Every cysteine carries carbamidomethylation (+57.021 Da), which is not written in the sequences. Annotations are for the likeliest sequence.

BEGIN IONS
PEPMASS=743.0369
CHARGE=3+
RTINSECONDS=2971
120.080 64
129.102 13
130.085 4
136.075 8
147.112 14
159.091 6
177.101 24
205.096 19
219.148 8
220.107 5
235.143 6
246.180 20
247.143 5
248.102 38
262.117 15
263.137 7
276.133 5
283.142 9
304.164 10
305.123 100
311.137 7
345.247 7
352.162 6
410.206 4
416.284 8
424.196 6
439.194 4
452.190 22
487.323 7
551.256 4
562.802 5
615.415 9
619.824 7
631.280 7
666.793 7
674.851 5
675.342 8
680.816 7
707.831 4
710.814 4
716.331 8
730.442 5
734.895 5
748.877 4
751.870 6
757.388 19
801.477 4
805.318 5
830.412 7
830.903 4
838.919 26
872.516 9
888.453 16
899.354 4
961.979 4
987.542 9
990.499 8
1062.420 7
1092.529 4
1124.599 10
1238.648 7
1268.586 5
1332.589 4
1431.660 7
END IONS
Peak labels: 120.08 (imm(F)); 129.10 (y1-H2O); 130.09 (y1-NH3); 136.08 (imm(Y)); 147.11 (y1); 177.10 (internal FG-CO); 205.10 (internal FG); 219.15 (internal FV-CO); 220.11 (a2); 235.14 (internal VY-CO); 246.18 (y2); 247.14 (internal FV); 248.10 (b2); 263.14 (internal VY); 276.13 (internal FQ); 283.14 (internal YF-CO); 304.16 (internal GFV); 305.12 (b3); 311.14 (internal YF); 345.25 (y3); 352.16 (internal FGF); 410.21 (internal FVY); 416.28 (y4); 424.20 (a4); 439.19 (internal YFQ); 452.19 (b4); 487.32 (y5); 551.26 (b5); 562.80 (y11 2+); 615.42 (y6); 619.82 (y12 2+); 674.85 (y13-H2O 2+); 675.34 (y13-NH3 2+); 730.44 (y7); 748.88 (y14-NH3 2+); 757.39 (y14 2+); 801.48 (y8); 830.41 (y15-NH3 2+); 838.92 (y15 2+); 872.52 (y9); 888.45 (y16 2+); 961.98 (y17 2+); 987.54 (y10); 990.50 (y18 2+); 1124.60 (y11); 1238.65 (y12)
ID: [Carbamyl]-GFGFVYFQNHDAADKAAVVK (high)
Mods: carbamylation on the N-terminus; Monoisotopic mass: 2226.0858 Da; Precursor mass error: +1.4 ppm; Intensity explained: 84%; Bonds covered: 17 of 19; Protein's organism: Homo sapiens; Order taken from the database: G1-F2, F7-Q8

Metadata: The sample originates from Homo sapiens. Protein cleavage by trypsin. Fragmentation = HCD.